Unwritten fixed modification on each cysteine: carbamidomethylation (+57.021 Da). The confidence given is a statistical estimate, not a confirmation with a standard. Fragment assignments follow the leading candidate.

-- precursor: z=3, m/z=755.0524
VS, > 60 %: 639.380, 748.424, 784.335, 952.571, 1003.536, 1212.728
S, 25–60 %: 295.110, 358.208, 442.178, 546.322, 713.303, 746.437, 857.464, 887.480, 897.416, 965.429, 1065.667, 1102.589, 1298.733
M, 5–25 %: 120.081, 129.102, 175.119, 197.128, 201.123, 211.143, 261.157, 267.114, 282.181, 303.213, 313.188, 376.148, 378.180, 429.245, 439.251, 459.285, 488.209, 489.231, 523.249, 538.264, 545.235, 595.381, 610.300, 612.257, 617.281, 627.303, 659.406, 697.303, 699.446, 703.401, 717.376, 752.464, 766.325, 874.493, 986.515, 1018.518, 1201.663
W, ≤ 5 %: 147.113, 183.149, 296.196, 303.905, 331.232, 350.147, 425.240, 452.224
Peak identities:
y1 +K 147.113
y3 +AI 331.232
y4 +Q 459.285
y5 +S 546.322
y6 +I 659.406
y7 +S 746.437
y8 +Q 874.493
y9 +E 1003.536
y10 +V 1102.589
y11 +V 1201.663
y12 +P 1298.733
b9 965.429
y1-H2O 129.102
y8-NH3 857.464
y8-NH3^2 429.245
y9-NH3 986.515
int VPV 296.196
int QAI 313.188
int PVVE 425.240
int PFNE 488.209
int PFNEG 545.235
immonium F 120.081
Potential peptides:
- FSSPFNEGVPVVEQSISQAIK, 99%
Modifications: none | Molecular formula: C102H159N25O33 | Theoretical neutral mass: 2262.1532 Da | Intensity explained: 33% | Bond coverage: 11 of 20 | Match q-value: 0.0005 | Observed mass: 2262.135 Da

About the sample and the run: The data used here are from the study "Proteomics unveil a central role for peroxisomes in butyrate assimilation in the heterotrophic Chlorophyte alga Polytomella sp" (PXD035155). Sampled organism(s): Polytomella sp. SAG 198.80. Sample details: strain: SAG 198.80; material: cells; medium: HAP medium with acetate (1 gC/L); time: exponential growth phase. Peptides were generated by digestion with trypsin. The instrument was Q Exactive HF.